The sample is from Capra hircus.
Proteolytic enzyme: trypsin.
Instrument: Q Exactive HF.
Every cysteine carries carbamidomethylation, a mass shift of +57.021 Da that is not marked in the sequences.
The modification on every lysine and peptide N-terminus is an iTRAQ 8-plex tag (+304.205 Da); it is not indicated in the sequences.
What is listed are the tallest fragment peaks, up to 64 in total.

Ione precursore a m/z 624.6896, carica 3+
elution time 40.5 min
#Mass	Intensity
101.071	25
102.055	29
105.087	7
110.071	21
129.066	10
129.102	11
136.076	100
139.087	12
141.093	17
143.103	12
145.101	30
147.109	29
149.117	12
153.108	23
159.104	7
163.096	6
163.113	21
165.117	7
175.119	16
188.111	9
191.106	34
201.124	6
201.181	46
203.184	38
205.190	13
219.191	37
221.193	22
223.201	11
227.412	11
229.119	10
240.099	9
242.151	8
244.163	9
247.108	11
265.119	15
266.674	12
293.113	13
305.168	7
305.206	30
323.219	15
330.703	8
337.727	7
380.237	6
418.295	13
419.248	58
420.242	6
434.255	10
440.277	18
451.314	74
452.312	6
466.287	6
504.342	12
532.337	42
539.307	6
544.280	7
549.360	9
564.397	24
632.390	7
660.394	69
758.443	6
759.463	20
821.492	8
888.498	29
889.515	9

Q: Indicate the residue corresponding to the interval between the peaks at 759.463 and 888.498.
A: The gap equals 129.035 and corresponds to glutamate (E), which has a residue mass of 129.043.

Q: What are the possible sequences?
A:
1) NLQVEYEQLK (prob. 99%)

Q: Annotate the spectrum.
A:
imm. Q: 101.071
imm. E: 102.055
imm. Y: 136.076
b1: 419.248
y1: 451.314
a2: 504.342
b2: 532.337
y2: 564.397
a3: 632.390
b3: 660.394
b4: 759.463
y4: 821.492
b5: 888.498

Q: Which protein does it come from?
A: Utrophin (UTRN, A0A452DQU9), residues 3254 to 3263 (shared; other genes: 10).

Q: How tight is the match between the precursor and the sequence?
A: The expected m/z is 624.6944, making the error -7.7 ppm.

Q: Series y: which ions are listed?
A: y1, y2 and y4.

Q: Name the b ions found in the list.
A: b1, b2, b3, b4 and b5.